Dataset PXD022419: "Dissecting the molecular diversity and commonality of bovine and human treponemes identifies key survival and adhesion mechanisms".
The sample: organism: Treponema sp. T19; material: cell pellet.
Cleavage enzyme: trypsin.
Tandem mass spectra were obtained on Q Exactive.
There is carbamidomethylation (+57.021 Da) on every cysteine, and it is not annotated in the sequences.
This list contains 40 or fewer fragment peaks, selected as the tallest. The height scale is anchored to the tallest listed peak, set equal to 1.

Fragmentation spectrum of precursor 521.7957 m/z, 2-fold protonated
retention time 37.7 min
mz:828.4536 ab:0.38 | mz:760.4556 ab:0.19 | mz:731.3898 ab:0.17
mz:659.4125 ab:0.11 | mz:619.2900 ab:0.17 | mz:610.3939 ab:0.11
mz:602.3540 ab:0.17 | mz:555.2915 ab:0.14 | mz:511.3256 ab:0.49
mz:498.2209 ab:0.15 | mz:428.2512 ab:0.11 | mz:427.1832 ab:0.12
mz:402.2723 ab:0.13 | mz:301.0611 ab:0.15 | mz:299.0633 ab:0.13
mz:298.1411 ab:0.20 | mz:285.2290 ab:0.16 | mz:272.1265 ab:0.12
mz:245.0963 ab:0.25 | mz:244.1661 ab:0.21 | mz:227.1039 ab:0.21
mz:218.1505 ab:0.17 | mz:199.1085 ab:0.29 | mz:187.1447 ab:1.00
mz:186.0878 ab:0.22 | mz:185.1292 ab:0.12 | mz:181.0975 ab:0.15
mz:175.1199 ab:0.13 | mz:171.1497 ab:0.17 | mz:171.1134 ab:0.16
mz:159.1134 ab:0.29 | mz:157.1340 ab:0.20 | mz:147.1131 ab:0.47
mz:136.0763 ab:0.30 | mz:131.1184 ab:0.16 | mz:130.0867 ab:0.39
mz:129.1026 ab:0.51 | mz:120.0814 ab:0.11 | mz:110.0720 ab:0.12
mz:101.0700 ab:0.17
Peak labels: 147.11 -> y1 +K | 218.15 -> y2 +A | 402.27 -> y4 +AL | 602.35 -> y6 +AE | 731.39 -> y7 +E | 828.45 -> y8 +P | 129.10 -> y1-H2O | 130.09 -> y1-NH3 | 187.14 -> a2 | 272.13 -> int AEA | 298.14 -> int PEA | 427.18 -> int PEAE | 498.22 -> int PEAEA
Sequence: TLPEAEALAK (confident)
Mods: none
Elemental formula: C46H79N11O16
Precursor error: +6.0 ppm
Matched intensity: 44%
Bond coverage: 6 of 9
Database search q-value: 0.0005
From protein: thymidine phosphorylase (HMPREF9195_00542, A0AA87TFQ6)
Protein positions: 215-224
Observed mass: 1041.577 Da
Residues whose order the peaks leave open: T1-L2, A5-E6, A7-L8